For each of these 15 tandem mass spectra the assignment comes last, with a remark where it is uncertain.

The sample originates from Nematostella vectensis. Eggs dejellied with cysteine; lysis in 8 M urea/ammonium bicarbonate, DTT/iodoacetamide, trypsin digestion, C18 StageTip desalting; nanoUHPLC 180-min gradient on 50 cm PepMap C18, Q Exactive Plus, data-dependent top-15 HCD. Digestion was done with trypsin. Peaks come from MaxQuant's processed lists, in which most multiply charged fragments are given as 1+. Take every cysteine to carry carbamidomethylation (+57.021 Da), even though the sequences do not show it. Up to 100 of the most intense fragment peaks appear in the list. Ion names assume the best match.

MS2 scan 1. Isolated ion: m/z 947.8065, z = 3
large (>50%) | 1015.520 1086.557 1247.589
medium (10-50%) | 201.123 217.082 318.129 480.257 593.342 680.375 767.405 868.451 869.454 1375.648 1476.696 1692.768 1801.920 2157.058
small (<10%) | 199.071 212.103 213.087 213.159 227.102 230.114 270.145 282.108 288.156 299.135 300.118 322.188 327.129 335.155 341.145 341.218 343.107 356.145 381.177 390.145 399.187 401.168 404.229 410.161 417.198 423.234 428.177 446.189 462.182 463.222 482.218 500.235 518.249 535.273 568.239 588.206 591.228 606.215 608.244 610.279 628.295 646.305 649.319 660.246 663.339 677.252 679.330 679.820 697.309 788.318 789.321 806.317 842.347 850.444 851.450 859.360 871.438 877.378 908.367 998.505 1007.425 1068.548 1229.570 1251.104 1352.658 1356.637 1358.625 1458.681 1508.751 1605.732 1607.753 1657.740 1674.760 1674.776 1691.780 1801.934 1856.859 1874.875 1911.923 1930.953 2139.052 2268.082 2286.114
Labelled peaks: 404.229 y3; 1352.658 y11; 1508.751 y13; 1801.920 y16; 1930.953 y17; 2157.058 y19; 2286.114 y20; 1251.104 y22++; 213.159 b2; 341.218 b3; 201.123 y2-NH3; 871.438 y7-NH3; 2139.052 y19-H2O; 2268.082 y20-H2O
Putative peptide: IVQNTEPEEPPVGVFTSENRDVWAK (0.90)

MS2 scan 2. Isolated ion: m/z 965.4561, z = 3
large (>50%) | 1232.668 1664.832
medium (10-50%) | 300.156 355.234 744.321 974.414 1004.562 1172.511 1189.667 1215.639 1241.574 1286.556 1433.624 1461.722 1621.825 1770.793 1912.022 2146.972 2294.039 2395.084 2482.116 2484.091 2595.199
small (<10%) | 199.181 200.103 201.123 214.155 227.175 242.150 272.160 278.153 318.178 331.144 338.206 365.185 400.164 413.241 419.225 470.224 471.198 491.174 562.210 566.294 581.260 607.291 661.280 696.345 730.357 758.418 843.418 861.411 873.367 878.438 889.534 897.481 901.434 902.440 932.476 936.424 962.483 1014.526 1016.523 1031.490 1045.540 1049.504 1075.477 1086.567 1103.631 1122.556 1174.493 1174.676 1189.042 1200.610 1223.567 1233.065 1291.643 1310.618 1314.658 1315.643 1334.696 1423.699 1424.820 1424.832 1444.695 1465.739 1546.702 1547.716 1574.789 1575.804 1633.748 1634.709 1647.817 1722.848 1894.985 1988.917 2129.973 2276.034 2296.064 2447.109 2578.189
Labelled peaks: 278.153 y2; 365.185 y3; 581.260 y5; 744.321 y6; 873.367 y7; 974.414 y8; 1172.511 y10; 1286.556 y11; 1433.624 y12; 1546.702 y13; 1633.748 y14; 1770.793 y15; 1988.917 y17; 2146.972 y19; 2294.039 y20; 2395.084 y21; 2482.116 y22; 1241.574 y22++; 2595.199 y23; 300.156 b3; 413.241 b4; 1461.722 b14; 1722.848 b16; 2276.034 y20-H2O; 1189.042 y21-H2O++; 1233.065 y22-NH3++; 2578.189 y23-NH3; 2296.064 b21-H2O; 272.160 a3; 199.181 IL-CO internal; 201.123 LS internal; 227.175 IL internal; 1547.716 y13 M+1
Putative peptide: DAILSTFGTAFHSIFNPTTEYSESMK (0.99)

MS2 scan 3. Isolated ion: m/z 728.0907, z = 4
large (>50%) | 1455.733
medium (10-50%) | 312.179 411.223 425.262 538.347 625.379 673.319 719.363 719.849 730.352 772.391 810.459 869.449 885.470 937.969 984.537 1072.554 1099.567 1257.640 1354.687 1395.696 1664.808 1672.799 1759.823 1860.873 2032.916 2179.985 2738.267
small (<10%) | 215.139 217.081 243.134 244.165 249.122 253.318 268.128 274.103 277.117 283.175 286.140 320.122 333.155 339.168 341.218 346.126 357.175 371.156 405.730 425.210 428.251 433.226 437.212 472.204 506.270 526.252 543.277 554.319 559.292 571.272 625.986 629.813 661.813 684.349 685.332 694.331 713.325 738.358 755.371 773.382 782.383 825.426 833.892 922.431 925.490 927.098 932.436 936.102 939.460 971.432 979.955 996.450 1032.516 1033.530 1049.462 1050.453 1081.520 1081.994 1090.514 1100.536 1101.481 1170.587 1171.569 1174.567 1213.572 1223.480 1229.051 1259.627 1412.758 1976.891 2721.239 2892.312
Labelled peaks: 312.179 y2; 425.262 y3; 538.347 y4; 625.379 y5; 810.459 y7; 405.730 y7++; 925.490 y8; 1072.554 y9; 629.813 y10++; 1395.696 y11; 755.371 y12++; 1672.799 y13; 1759.823 y14; 1860.873 y15; 2032.916 y17; 2179.985 y18; 1090.514 y18++; 2738.267 y23; 932.436 y24+++; 730.352 b7; 1049.462 b10; 1050.453 b18++; 922.431 y15-NH3++; 979.955 y16-NH3++; 1081.994 y18-NH3++; 2721.239 y23-NH3; 437.212 b5-NH3; 713.325 b7-NH3; 274.103 GDT internal; 283.175 PGK internal; 320.122 FGD internal; 559.292 PGKFE internal
Putative peptide: NGPGKFEFGDTSYNHWFDGQSLLHR (0.99)

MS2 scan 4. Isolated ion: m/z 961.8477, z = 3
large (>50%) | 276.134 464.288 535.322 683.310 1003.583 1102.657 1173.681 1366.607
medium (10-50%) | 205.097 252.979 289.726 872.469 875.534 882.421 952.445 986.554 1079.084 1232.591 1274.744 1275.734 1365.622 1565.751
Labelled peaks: 464.288 y4; 535.322 y5; 875.534 y8; 1003.583 y9; 1102.657 y10; 1173.681 y11; 1274.744 y12; 205.097 b2; 276.134 b3; 952.445 b10; 986.554 y9-NH3; 1365.622 b14-H2O; 1366.607 b14-NH3
Putative peptide: FGAFSQSGAVESQSIITAVQNLLAGFIK (0.90)

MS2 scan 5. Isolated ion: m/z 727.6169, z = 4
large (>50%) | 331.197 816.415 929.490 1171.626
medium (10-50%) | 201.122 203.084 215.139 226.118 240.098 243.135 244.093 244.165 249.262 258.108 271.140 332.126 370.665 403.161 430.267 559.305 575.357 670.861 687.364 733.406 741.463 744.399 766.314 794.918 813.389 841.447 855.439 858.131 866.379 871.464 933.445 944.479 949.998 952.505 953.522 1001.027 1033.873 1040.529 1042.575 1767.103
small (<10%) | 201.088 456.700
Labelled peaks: 244.165 y2; 331.197 y3; 430.267 y4; 559.305 y5; 687.364 y6; 816.415 y7; 929.490 y8; 1042.575 y9; 1171.626 y10; 766.314 b6; 933.445 b16++; 215.139 IE-CO internal; 226.118 GPA internal; 240.098 QE-H2O internal; 243.135 IE internal; 244.093 DQ internal; 258.108 QE internal
Putative peptide: SKCDQFVQEYGPALIEILEQEVSPK (0.90)

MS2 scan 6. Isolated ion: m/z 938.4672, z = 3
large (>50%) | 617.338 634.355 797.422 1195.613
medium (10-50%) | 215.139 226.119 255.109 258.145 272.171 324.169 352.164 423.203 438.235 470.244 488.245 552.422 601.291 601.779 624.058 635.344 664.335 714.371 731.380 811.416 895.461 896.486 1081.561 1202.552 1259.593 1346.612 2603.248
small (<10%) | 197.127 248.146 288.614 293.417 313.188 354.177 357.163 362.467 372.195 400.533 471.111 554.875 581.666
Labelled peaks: 438.235 y3; 634.355 y5; 797.422 y6; 896.486 y7; 1081.561 y9; 1195.613 y10; 258.145 y2-NH3; 617.338 y5-NH3; 215.139 a2; 197.127 PV internal; 226.119 PQ internal; 470.244 IPQM internal; 714.371 PQMIML internal
Putative peptide: EIPQMIMLTFDDAINGQVYPVYQK (0.90)

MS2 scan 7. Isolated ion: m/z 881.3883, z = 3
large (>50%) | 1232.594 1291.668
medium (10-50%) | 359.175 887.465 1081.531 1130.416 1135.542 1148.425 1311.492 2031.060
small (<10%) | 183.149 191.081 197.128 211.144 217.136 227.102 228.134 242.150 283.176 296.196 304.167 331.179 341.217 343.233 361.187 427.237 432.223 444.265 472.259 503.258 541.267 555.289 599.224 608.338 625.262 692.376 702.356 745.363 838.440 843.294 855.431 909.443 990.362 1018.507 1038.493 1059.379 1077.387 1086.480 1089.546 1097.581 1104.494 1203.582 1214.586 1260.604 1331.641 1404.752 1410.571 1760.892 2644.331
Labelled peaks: 608.338 y6; 909.443 y8; 1038.493 y9; 1135.542 y10; 1232.594 y11; 1331.641 y12; 599.224 b5; 843.294 b7; 990.362 b8; 1077.387 b9; 1148.425 b10; 1311.492 b11; 1410.571 b12; 1214.586 y11-H2O; 1059.379 b9-H2O; 1130.416 b10-H2O; 197.128 VP internal; 227.102 PE internal; 228.134 GLG internal; 625.262 PPEWD internal
Putative peptide: SCDVHEDFSAYVPPEWDSGLGFK (0.99)

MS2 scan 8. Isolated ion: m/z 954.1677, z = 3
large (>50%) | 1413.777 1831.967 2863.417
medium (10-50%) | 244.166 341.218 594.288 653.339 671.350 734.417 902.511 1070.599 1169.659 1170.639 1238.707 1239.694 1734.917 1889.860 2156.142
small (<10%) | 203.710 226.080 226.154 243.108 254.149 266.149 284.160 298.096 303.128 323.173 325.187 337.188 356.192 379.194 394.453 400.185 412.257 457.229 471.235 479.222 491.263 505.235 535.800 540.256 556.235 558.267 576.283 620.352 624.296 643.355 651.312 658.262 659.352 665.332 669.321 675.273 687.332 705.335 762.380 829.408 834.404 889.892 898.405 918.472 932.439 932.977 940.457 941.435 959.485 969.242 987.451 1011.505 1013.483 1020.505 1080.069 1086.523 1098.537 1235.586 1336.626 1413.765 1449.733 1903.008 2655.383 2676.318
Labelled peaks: 244.166 y2; 412.257 y4; 734.417 y7; 902.511 y9; 1070.599 y11; 535.800 y11++; 1238.707 y13; 1734.917 y18; 1831.967 y19; 1903.008 y20; 2156.142 y23; 505.235 b5; 705.335 b7; 226.154 y2-H2O; 400.185 b4-H2O; 687.332 b7-H2O; 940.457 b10-H2O; 1011.505 b11-H2O; 254.149 PGV internal; 266.149 APP internal; 303.128 SQS internal; 323.173 PPQ internal; 325.187 PGVA internal; 337.188 PAPA internal; 491.263 PAPPQ internal; 594.288 PPPSSQ internal
Putative peptide: TTSQSSIPGVAPPPSSQPAPAPAPPQPAPK (0.90)

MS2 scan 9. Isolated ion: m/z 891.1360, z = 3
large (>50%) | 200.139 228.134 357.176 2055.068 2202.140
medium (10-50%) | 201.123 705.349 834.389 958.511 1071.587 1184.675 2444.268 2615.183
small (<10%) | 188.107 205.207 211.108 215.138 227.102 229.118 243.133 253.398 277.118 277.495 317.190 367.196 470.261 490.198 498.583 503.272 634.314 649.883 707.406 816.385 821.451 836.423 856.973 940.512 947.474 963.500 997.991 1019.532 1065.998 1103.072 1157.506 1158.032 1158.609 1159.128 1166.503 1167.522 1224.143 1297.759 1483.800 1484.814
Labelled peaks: 367.196 y3; 707.406 y7; 821.451 y8; 958.511 y9; 1071.587 y10; 1184.675 y11; 1297.759 y12; 2055.068 y19; 2202.140 y20; 2444.268 y22; 228.134 b2; 357.176 b3; 470.261 b4; 1019.532 y19-NH3++; 211.108 b2-NH3; 200.139 a2; 201.123 DL-CO internal; 215.138 IE-CO internal; 229.118 DL internal; 243.133 IE internal; 277.118 FE internal
Putative peptide: NIELFEDVDLGEILLHNVGLAGYK (0.99)

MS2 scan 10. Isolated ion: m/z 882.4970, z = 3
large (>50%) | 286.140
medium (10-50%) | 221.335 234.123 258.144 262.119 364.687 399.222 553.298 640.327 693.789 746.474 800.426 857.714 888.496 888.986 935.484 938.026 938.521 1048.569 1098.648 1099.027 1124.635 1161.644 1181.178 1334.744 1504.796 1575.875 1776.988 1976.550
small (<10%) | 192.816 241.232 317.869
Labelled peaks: 1334.744 y12; 1575.875 y14; 888.496 y16++; 938.026 y17++; 286.140 b3; 399.222 b4; 553.298 b6-H2O; 640.327 b7-H2O; 258.144 a3
Putative peptide: (+42.01)-SGVITASIVTVQITSNITSLVSEKR (0.90)

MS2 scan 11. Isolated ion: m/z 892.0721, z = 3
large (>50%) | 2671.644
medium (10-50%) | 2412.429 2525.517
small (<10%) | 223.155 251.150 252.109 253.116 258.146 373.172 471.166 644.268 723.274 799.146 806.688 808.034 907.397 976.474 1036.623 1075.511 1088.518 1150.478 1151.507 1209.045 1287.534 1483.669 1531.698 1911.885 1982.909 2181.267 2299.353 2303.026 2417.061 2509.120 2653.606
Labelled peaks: 253.116 y2; 723.274 y6; 1150.478 y10; 1287.534 y11; 644.268 y11++; 1483.669 y13; 1911.885 y16; 1982.909 y17; 1151.507 y20++; 2417.061 y21; 1209.045 y21++; 258.146 b3; 373.172 b4; 976.474 b18++; 1088.518 b20++; 2509.120 b23
Putative peptide: SAVDSTMAHYKPVHAQLDSHMDSF (0.90)

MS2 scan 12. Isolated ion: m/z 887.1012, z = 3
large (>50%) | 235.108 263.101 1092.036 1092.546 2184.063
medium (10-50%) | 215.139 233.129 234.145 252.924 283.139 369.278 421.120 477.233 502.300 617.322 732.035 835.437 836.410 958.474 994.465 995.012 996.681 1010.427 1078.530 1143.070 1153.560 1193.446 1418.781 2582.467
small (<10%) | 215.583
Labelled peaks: 234.145 y2; 958.474 y15++; 1092.036 y18++; 263.101 b2; 477.233 b4; 235.108 a2; 1092.546 y18++ M+1
Putative peptide: DFLTPVAWYEDRDLEEFTVVSK (0.60)

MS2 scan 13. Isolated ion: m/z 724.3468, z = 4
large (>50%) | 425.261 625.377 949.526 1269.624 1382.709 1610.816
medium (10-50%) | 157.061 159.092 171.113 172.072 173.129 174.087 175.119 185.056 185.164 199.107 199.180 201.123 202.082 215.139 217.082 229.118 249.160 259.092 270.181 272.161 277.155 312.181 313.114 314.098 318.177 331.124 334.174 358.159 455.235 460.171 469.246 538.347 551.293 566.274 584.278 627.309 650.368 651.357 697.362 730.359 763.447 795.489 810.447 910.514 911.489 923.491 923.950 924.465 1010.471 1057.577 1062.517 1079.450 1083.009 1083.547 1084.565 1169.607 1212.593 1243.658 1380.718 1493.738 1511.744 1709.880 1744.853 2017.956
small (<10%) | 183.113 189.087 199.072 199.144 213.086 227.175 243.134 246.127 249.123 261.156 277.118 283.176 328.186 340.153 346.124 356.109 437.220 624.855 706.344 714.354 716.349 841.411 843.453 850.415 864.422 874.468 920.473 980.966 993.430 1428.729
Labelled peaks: 175.119 y1; 312.181 y2; 425.261 y3; 538.347 y4; 625.377 y5; 795.489 y7; 910.514 y8; 1057.577 y9; 1243.658 y10; 1380.718 y11; 1744.853 y14; 980.966 y16++; 2017.956 y17; 1083.009 y18++; 172.072 b2; 730.359 b7; 864.422 y14-NH3++; 437.220 b5-NH3; 584.278 b6-NH3; 283.176 PGK internal; 159.092 imm. W
Putative peptide: NGPGKFEFGDTSYNHWFDGLSLLHR (0.99)

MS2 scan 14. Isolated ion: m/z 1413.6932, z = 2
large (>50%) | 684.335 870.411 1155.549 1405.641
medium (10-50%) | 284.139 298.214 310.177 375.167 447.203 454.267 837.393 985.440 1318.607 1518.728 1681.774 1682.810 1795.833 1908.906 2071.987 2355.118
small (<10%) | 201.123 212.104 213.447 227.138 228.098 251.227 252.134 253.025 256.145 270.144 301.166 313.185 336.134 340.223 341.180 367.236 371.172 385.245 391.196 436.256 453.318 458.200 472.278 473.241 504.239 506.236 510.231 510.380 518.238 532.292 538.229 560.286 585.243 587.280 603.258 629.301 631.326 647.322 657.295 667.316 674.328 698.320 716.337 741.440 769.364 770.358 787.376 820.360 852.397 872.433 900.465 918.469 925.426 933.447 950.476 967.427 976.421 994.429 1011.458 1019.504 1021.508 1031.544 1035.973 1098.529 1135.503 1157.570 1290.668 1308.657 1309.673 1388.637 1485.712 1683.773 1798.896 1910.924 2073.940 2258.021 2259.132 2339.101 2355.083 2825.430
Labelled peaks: 310.177 y2; 473.241 y3; 587.280 y4; 684.335 y5; 870.411 y6; 985.440 y7; 1098.529 y8; 1155.549 y9; 1318.607 y10; 1405.641 y11; 1518.728 y12; 1681.774 y13; 1795.833 y14; 1908.906 y15; 2071.987 y16; 2258.021 y17; 2355.118 y18; 298.214 b3; 385.245 b4; 472.278 b5; 918.469 b8; 1031.544 b9; 1308.657 b11; 667.316 y5-NH3; 967.427 y7-H2O; 1388.637 y11-NH3; 367.236 b4-H2O; 454.267 b5-H2O; 900.465 b8-H2O; 1290.668 b11-H2O; 201.123 LS internal; 212.104 PN internal; 256.145 PW-CO internal; 284.139 PW internal; 371.172 SPW internal; 375.167 PNY internal; 391.196 YLN internal; 447.203 PWY internal; 458.200 SSPW internal; 538.229 PNYY internal; 560.286 PWYL internal; 674.328 PWYLN internal; 837.393 PWYLNY internal
Putative peptide: AILSSPWYLNYISYGIDWPNYYK (0.99)

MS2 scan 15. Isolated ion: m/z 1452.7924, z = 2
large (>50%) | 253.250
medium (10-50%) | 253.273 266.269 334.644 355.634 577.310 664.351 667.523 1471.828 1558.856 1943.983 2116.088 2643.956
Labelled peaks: 577.310 y5; 664.351 y6; 1471.828 y14; 1558.856 y15
Putative peptide: LAFTTGVVLANGMASPAVLNSLLSESLTK (0.60)